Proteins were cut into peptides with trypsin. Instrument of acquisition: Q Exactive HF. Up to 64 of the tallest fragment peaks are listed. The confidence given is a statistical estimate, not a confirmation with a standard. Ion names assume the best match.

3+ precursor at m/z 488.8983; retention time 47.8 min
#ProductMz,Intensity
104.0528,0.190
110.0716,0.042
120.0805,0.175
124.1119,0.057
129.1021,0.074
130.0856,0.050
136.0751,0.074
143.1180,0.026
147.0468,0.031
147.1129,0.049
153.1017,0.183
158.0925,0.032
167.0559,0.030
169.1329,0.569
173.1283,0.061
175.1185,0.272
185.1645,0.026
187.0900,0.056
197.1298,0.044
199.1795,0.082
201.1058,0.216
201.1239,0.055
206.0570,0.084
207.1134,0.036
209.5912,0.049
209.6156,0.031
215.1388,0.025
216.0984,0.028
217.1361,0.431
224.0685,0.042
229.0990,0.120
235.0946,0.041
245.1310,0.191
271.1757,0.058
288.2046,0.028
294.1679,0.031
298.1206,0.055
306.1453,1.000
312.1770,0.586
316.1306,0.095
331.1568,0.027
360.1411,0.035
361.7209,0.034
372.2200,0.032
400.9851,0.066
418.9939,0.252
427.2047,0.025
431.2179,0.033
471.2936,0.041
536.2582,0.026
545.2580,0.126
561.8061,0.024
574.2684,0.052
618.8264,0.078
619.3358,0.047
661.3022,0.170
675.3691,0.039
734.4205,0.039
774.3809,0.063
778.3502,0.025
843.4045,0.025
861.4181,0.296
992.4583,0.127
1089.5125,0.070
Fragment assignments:
175.12  y1 +R
312.18  y2 +H
427.20  y3 +D
574.27  y4 +F
661.30  y5 +S
331.16  y5++
774.38  y6 +L
861.42  y7 +S
431.22  y7++
992.46  y8 +M
1089.51  y9 +P
545.26  y9++
245.13  b2 +LM
158.09  y1-NH3
294.17  y2-H2O
843.40  y7-H2O
536.26  y9-H2O++
217.14  a2
173.13  internal SL-CO
201.11  internal MP-CO
201.12  internal SL
229.10  internal MP
298.12  internal PMS-H2O
316.13  internal PMS
360.14  internal MMP
104.05  M immonium
110.07  H immonium
120.08  F immonium
Possible peptides:
- LMMPMSLSFDHR	high, 99%
Calculated mass: 1463.6723 Da
Error: +0.5 ppm
Matched intensity: 51%
Backbone bonds with an ion: 10 of 11
Neutral mass: 1463.673 Da
Residues the ladder does not order: L1-M2